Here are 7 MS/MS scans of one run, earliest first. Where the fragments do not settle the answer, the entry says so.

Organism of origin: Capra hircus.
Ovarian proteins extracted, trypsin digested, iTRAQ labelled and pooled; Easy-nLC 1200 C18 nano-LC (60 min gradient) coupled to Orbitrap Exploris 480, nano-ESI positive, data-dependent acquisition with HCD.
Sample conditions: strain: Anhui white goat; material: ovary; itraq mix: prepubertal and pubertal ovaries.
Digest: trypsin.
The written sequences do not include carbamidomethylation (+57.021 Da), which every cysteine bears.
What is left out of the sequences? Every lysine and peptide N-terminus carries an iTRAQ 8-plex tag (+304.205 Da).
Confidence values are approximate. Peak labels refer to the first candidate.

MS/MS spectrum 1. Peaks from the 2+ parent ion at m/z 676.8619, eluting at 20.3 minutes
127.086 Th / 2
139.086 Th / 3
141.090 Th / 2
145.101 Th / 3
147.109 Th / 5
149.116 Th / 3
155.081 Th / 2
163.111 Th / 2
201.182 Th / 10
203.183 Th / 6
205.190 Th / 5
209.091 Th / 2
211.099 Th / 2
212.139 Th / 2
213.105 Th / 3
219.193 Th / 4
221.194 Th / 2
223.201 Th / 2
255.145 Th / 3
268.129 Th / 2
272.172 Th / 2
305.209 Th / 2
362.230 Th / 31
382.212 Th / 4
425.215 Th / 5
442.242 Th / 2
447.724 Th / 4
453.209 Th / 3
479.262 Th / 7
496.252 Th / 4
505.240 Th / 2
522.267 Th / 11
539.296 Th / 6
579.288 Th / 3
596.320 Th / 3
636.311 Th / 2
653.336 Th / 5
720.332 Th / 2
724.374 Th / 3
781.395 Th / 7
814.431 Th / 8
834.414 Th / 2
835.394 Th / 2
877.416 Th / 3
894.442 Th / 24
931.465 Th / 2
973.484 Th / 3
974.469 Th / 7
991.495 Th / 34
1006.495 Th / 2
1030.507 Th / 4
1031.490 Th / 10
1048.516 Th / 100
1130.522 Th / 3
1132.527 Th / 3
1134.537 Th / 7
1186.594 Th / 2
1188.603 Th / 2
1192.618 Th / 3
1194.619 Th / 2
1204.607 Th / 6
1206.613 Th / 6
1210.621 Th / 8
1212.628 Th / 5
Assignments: y2 +PR (272.172) | y4 +P(ox)G (442.242) | y5 +P (539.296) | y6 +G (596.320) | y7 +G (653.336) | y8 +A (724.374) | y9 +G (781.395) | y10 +P(ox) (894.442) | y10++ (447.724) | y11 +P (991.495) | y11++ (496.252) | b1 +G (362.230) | b7 (814.431) | y2-NH3 (255.145) | y4-NH3 (425.215) | y5-NH3 (522.267) | y6-NH3 (579.288) | y7-NH3 (636.311) | y10-NH3 (877.416) | y11-NH3 (974.469) | internal-PP(ox)G (268.129) | internal-PP(ox)GAGG (453.209)
Candidates, best first:
#1 GPP(ox)GAGGPP(ox)GPR (75%)

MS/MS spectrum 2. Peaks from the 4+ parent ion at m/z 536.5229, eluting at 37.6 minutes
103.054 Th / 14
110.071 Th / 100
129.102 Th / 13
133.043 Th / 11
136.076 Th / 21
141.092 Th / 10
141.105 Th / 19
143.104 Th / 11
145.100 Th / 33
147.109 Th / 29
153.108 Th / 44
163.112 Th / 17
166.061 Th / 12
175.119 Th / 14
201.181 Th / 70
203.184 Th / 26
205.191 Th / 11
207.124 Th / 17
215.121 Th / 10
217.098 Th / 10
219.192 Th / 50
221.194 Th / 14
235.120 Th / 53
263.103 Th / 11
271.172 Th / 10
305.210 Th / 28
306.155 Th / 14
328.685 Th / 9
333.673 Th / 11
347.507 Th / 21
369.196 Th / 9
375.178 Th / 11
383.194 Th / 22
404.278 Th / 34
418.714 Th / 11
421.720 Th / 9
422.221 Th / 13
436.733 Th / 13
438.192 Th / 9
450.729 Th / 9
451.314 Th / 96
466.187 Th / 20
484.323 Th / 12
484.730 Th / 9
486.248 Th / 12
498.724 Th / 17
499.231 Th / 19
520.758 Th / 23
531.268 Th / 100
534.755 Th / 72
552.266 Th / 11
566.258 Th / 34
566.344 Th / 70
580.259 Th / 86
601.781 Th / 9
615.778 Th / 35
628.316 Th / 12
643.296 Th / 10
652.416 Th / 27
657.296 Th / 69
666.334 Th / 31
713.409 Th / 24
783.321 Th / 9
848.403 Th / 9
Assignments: y1 +K (451.314) | y2 +D (566.344) | y3 +F (713.409) | b2 +ED(-h2o) (531.268) | b3 +P (628.316) | b4++ +H (383.194) | b5++ +A (418.714) | b6++ +C (498.724) | b7++ +Y (580.259) | b8++ +A (615.778) | b9-H2O++ (657.296) | internal-PHA (306.155) | internal-PHAC (466.187) | H immonium (110.071) | C(cam) immonium (133.043) | Y immonium (136.076) | intact tag (305.210) | b6++ iso1 (499.231)
Candidates, best first:
#1 ED(-h2o)PHACYATVFDK (60%)
#2 E(-h2o)DPHACYATVFDK (30%)
Same sequence; the site is what is uncertain.

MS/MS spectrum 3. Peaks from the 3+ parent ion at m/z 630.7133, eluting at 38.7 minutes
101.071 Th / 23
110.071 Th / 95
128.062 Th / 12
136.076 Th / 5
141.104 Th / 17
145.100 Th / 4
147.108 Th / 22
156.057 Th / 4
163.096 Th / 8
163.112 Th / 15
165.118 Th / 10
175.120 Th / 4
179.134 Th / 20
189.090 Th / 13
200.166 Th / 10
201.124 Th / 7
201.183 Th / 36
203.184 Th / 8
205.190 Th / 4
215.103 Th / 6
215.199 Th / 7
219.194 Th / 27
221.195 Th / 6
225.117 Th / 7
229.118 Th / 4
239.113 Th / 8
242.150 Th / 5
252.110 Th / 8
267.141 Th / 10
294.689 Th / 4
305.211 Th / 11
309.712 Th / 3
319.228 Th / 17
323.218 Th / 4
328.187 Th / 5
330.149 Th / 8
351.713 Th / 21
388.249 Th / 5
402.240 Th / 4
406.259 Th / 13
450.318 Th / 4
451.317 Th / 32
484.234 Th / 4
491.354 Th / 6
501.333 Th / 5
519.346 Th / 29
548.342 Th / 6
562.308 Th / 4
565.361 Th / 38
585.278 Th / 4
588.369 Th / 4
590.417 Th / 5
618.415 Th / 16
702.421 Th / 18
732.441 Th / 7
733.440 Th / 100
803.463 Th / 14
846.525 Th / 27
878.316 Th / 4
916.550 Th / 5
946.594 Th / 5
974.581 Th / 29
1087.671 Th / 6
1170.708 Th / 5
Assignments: none made
Candidates, best first: unknown

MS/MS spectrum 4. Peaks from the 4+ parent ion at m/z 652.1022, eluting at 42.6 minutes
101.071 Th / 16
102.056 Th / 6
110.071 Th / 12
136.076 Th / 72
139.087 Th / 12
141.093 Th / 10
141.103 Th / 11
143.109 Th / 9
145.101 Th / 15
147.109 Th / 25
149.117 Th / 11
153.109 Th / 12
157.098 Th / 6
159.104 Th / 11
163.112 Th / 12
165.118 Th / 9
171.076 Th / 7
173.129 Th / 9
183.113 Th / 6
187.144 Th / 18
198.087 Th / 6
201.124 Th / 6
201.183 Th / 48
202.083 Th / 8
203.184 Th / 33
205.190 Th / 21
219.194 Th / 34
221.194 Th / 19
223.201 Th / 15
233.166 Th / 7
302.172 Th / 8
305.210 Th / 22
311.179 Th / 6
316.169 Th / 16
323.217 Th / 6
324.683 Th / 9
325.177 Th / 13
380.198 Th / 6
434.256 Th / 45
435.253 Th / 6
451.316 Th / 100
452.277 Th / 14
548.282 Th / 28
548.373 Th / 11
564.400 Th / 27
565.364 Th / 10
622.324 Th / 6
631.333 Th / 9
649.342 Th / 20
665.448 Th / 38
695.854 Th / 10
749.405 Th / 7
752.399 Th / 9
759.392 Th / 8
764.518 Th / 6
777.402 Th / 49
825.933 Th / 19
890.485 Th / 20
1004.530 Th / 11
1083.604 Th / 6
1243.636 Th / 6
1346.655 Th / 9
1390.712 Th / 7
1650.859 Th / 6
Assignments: y1 +K (451.316) | y2 +I (564.400) | y3 +T (665.448) | y4 +V (764.518) | b1 +E (434.256) | b3 +NT (649.342) | b4 +Q (777.402) | b5 +L (890.485) | b6 +N (1004.530) | y11-NH3++ (749.405) | b3-H2O (631.333) | b4-H2O (759.392) | internal-LST (302.172) | Q immonium (101.071) | E immonium (102.056) | Y immonium (136.076) | intact tag (305.210)
Candidates, best first:
#1 ENTQLNSNN(deam)GYLSTVTIK (70%)
#2 ENTQLNSN(deam)NGYLSTVTIK (15%)

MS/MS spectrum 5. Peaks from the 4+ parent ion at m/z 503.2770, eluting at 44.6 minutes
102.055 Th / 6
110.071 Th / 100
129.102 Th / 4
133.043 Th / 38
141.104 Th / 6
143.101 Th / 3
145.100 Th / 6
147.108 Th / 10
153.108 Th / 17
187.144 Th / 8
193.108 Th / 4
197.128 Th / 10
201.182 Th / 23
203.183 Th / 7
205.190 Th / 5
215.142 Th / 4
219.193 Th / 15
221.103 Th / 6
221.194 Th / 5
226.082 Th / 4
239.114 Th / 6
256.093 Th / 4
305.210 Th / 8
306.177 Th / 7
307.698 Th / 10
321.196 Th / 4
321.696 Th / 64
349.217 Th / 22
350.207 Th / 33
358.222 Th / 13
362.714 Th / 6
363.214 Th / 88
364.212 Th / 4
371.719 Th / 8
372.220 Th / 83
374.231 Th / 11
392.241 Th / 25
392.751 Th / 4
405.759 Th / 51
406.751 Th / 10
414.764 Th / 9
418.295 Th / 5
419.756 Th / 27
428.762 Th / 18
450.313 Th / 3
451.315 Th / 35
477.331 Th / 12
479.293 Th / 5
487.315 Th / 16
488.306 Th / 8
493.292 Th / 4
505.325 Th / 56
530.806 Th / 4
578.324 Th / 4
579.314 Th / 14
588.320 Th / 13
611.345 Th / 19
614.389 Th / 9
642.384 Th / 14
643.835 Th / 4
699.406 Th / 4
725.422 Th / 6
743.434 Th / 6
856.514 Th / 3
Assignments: none made
Candidates, best first: none found

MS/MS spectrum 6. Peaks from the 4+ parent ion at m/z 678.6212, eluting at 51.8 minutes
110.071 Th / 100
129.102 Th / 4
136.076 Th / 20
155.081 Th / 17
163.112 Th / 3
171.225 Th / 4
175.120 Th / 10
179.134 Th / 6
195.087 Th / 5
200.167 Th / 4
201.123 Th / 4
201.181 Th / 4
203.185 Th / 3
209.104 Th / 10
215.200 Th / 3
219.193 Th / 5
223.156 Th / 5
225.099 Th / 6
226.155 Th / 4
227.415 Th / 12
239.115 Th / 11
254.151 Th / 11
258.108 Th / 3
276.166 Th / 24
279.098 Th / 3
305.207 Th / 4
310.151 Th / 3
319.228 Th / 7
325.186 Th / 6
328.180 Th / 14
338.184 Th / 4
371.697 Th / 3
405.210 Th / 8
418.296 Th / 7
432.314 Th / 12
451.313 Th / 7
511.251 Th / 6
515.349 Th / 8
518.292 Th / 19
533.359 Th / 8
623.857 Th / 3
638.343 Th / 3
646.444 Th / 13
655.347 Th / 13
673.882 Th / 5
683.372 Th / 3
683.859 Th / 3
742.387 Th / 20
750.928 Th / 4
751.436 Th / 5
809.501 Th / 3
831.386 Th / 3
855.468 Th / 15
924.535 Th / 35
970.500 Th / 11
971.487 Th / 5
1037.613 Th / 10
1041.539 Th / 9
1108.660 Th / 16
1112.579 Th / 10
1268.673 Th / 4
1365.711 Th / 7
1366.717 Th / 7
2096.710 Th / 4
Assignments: none made
Candidates, best first: unassigned

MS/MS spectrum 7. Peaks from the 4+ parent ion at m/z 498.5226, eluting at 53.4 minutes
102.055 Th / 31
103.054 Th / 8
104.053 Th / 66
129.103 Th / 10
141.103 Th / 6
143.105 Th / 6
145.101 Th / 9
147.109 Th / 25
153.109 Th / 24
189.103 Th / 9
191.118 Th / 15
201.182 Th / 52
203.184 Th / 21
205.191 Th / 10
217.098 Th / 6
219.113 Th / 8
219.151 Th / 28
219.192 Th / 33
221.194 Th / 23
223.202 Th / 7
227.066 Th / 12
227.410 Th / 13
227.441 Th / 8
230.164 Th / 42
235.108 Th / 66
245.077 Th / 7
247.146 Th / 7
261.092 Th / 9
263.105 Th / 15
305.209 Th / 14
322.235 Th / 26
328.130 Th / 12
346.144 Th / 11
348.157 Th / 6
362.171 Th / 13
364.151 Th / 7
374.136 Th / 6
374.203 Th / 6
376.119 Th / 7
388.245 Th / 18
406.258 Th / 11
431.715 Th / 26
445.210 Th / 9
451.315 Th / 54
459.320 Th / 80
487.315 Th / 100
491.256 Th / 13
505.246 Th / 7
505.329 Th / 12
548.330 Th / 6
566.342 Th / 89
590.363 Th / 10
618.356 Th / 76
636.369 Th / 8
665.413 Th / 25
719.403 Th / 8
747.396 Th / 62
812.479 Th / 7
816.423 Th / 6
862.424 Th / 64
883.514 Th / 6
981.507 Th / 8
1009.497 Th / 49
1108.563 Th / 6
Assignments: y1 +K (451.315) | y2 +D (566.342) | y3 +V (665.413) | y4 +F (812.479) | y5 +A (883.514) | b1 +T (406.258) | b2 +V (505.329) | b3 +M (636.369) | b5 +EN(-nh3) (862.424) | b6 +F (1009.497) | b7 +V (1108.563) | y2-H2O (548.330) | b2-H2O (487.315) | b3-H2O (618.356) | b4-H2O (747.396) | internal-AF-CO (191.118) | internal-AF (219.113) | internal-EN(-nh3) (227.066) | internal-ME (261.092) | internal-FVD (362.171) | internal-EN(-nh3)F (374.136) | E immonium (102.055) | M immonium (104.053) | intact tag (305.209)
Candidates, best first:
#1 TVMEN(-nh3)FVAFVDK (75%)